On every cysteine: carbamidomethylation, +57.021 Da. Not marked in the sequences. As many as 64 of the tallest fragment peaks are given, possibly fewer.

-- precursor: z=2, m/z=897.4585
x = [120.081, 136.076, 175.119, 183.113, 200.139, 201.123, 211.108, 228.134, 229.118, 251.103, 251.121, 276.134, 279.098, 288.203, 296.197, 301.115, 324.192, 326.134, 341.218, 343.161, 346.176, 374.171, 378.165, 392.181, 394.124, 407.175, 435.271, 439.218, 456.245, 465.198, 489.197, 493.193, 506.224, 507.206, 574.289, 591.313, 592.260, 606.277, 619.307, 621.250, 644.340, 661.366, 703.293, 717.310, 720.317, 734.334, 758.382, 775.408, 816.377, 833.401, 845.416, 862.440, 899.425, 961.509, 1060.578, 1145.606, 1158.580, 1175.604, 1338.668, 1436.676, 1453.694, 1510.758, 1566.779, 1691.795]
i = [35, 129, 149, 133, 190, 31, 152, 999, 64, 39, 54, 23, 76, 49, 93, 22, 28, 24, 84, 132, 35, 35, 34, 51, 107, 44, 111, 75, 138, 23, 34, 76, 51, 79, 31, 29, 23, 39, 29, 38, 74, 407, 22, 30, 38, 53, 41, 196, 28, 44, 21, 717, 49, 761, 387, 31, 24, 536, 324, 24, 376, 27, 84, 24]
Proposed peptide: LNIDYDVVSNPEFLR
Estimated confidence: 0.99
Chemical formula: C81H124N20O26; Monoisotopic mass: 1792.8996 Da; Bond coverage: 12 of 14; Observed mass: 1792.902 Da; Stretches of unproven order: L1-N2, P11-E12
Fragment assignments: 120.081 imm(F); 136.076 imm(Y); 175.119 y1; 200.139 a2; 201.123 internal-ID-CO; 211.108 b2-NH3; 228.134 b2; 229.118 internal-ID; 251.103 internal-DY-CO; 279.098 internal-DY; 288.203 y2; 324.192 b3-NH3; 341.218 b3; 343.161 internal-NID; 374.171 internal-PEF; 378.165 internal-YDV; 392.181 internal-IDY; 394.124 internal-DYD; 435.271 y3; 439.218 b4-NH3; 456.245 b4; 493.193 internal-DYDV; 506.224 internal-NIDY; 507.206 internal-IDYD; 591.313 a5; 619.307 b5; 644.340 y5-NH3; 661.366 y5; 717.310 b6-NH3; 734.334 b6; 758.382 y6-NH3; 775.408 y6; 816.377 b7-NH3; 833.401 b7; 845.416 y7-NH3; 862.440 y7; 961.509 y8; 1060.578 y9; 1158.580 y10-NH3; 1175.604 y10; 1338.668 y11; 1436.676 y12-NH3; 1453.694 y12; 1566.779 y13

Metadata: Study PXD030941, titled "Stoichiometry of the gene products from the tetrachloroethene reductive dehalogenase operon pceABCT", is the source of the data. The sample under study is from Dehalobacter restrictus. Protease for the digest: trypsin. Instrument = Orbitrap Exploris 480; fragmentation = HCD.